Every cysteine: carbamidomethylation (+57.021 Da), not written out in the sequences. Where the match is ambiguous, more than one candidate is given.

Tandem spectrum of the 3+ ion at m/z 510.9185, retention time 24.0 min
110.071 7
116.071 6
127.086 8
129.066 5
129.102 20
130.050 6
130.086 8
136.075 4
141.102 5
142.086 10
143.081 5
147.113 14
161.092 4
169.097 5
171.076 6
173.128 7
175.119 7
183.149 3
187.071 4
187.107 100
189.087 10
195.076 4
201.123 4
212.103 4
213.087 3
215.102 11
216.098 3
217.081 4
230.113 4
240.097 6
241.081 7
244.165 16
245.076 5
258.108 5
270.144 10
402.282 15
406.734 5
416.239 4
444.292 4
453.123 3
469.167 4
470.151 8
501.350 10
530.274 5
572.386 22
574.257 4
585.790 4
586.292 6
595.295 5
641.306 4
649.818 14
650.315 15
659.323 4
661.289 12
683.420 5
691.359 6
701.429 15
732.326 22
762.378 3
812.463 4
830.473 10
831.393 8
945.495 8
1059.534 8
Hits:
1. DVQENDEEAVRVK (99%)
Mods: none
Elemental formula: C62H103N19O26
Error: +1.0 ppm
From protein: Proteasome 26S subunit, non-ATPase 11b (PSMD11, A0A671XNT5)
Position in protein: 34-46
Species: Sparus aurata
Observed mass: 1529.734 Da
Peak identities:
a2 187.11
y5 572.39
y1-H2O 129.10
y11-NH3++ 650.32
y6 701.43
y3 402.28
y1 147.11
y11-H2O++ 649.82
b2 215.10
y4 501.35
y7 830.47
y8 945.50
y9 1059.53
y1-NH3 130.09
int QE-H2O 240.10
y10-H2O++ M+1 586.29
y6-H2O 683.42
int QE 258.11
y9++ 530.27
y7-H2O++ 406.73
int DE 245.08
int QE-CO 230.11
int DE-CO 217.08
y10-H2O++ 585.79
y7-H2O 812.46

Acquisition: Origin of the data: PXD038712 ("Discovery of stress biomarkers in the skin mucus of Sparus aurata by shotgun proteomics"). The sample under study is from Sparus aurata. The sample: material: skin mucus; treatment: hypoxia. The proteins were cleaved with trypsin. The instrument used was Q Exactive.